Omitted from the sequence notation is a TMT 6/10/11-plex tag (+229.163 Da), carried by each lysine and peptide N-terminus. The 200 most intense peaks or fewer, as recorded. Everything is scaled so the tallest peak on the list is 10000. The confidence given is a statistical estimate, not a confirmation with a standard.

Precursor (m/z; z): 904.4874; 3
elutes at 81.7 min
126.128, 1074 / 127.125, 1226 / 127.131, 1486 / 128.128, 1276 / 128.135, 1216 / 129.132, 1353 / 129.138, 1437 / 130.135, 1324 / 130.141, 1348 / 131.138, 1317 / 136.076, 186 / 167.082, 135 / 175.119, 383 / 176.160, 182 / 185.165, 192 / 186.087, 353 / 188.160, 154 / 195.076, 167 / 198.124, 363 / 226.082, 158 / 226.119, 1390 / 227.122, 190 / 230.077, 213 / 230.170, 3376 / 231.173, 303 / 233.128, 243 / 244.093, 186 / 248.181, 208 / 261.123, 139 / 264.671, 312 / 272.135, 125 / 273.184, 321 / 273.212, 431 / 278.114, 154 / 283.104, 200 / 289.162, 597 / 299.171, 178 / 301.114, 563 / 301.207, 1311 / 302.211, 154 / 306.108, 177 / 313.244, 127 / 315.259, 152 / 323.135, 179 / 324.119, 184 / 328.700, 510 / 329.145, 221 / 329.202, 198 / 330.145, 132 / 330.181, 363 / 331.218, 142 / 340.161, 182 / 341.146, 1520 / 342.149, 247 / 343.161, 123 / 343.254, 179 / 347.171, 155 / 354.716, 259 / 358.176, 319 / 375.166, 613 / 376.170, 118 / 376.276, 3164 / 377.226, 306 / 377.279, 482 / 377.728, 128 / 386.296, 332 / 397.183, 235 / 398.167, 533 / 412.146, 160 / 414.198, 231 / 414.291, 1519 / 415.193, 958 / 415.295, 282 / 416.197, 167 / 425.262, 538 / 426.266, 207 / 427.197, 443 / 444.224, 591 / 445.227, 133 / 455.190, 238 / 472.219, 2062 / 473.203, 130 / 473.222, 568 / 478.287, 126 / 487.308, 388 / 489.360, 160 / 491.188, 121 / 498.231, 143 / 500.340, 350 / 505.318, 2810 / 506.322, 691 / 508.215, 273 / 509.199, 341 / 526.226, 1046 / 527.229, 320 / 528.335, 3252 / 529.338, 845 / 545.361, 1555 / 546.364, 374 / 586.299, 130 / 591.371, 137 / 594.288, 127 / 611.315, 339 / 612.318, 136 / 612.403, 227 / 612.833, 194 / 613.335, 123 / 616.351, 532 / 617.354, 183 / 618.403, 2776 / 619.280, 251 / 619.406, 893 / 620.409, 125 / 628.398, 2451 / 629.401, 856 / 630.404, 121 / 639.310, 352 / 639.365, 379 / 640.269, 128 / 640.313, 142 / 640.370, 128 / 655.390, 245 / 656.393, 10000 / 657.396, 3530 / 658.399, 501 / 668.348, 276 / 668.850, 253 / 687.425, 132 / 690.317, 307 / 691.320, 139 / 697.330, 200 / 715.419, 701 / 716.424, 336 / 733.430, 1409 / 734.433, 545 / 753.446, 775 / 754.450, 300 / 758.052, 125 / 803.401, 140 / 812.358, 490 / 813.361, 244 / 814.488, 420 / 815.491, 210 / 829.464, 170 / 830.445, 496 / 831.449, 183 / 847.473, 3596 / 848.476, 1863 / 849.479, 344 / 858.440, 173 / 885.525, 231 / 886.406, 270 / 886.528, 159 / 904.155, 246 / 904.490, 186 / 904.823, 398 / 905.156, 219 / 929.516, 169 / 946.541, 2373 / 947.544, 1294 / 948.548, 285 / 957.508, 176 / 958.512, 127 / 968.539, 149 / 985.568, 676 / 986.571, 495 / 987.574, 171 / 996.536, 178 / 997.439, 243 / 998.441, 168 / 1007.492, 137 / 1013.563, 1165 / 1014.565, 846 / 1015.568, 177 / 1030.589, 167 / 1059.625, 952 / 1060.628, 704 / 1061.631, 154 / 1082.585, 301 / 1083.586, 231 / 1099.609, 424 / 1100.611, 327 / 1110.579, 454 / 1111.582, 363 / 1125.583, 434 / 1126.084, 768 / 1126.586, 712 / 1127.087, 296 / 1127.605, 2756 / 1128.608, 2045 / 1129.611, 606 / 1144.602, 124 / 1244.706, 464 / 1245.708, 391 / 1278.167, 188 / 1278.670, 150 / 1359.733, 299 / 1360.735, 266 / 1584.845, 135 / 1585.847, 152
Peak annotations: 376.276 y1 +K, 505.318 y2 +E, 618.403 y3 +I, 733.430 y4 +D, 847.473 y5 +N, 946.541 y6 +V, 1059.625 y7 +L, 1244.706 y9 +GQ, 1359.733 y10 +D, 1584.845 y12 +PQ, 301.207 b1 +A, 414.291 b2 +L, 528.335 b3 +N, 656.393 b4 +Q, 753.446 b5 +P, 1013.563 b7 +PY, 1127.605 b8 +N, 487.308 y2-18, 715.419 y4-18, 829.464 y5-18, 830.445 y5-17, 929.516 y6-17, 639.365 b4-17, 996.536 b7-17, 1110.579 b8-17, 273.212 a1, 386.296 a2, 500.340 a3, 628.398 a4, 985.568 a7, 1099.609 a8, 904.490 precursor^3+, 186.087 internal GQ, 198.124 internal QP-28, 226.119 internal QP, 230.077 internal ND, 233.128 internal PY-28, 244.093 internal QD, 261.123 internal PY, 278.114 internal YN, 299.171 internal GQL, 301.114 internal QDG, 329.145 internal VND, 340.161 internal NQP, 341.146 internal PQD, 343.161 internal NDI, 358.176 internal PPY, 375.166 internal PYN, 398.167 internal PQDG, 414.198 internal DGQL, 455.190 internal NPQD, 472.219 internal PPYN, 526.226 internal PQDGQ, 639.310 internal PQDGQL, 697.330 internal PPYNPQ, 136.076 imm(Y), 230.170 whole tag, 126.128 reporter, 127.125 reporter, 127.131 reporter, 128.128 reporter, 128.135 reporter, 129.132 reporter, 129.138 reporter, 130.135 reporter, 130.141 reporter, 131.138 reporter, 227.122 internal QP M+1, 231.173 whole tag M+1, 302.211 b1 M+1, 342.149 internal PQD M+1, 376.170 internal PYN M+1, 377.279 y1 M+1, 415.295 b2 M+1, 473.222 internal PPYN M+1, 506.322 y2 M+1, 527.229 internal PQDGQ M+1, 529.338 b3 M+1, 619.406 y3 M+1, 620.409 y3 M+2, 629.401 a4 M+1, 630.404 a4 M+2, 640.313 internal PQDGQL M+1, 640.370 b4-17 M+1, 657.396 b4 M+1, 658.399 b4 M+2, 716.424 y4-18 M+1, 734.433 y4 M+1, 754.450 b5 M+1, 831.449 y5-17 M+1, 848.476 y5 M+1, 849.479 y5 M+2, 904.823 precursor^3+ M+1, 905.156 precursor^3+ M+2, 947.544 y6 M+1, 948.548 y6 M+2, 986.571 a7 M+1, 987.574 a7 M+2, 1014.565 b7 M+1, 1015.568 b7 M+2, 1060.628 y7 M+1, 1061.631 y7 M+2, 1100.611 a8 M+1, 1111.582 b8-17 M+1, 1128.608 b8 M+1, 1129.611 b8 M+2, 1245.708 y9 M+1, 1360.735 y10 M+1, 1585.847 y12 M+1
ID: ALNQPPYNPQDGQLVNDIEK, near certain
PTMs: only the fixed ones
Calculated mass: 2710.4332 Da
Share of listed intensity explained: 80%
Backbone bonds with an ion: 16 of 19
Protein's organism: Drosophila melanogaster

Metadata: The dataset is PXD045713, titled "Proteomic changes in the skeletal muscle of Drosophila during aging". Biological source: Drosophila melanogaster. Recorded for this sample: run type: fraction series; strain: w1118; material: thorax (skeletal muscle), male; mixed conditions: age 1 week and 8 weeks; fraction: 13. Digestion protease: trypsin. Recorded with HCD fragmentation (instrument: Orbitrap Fusion).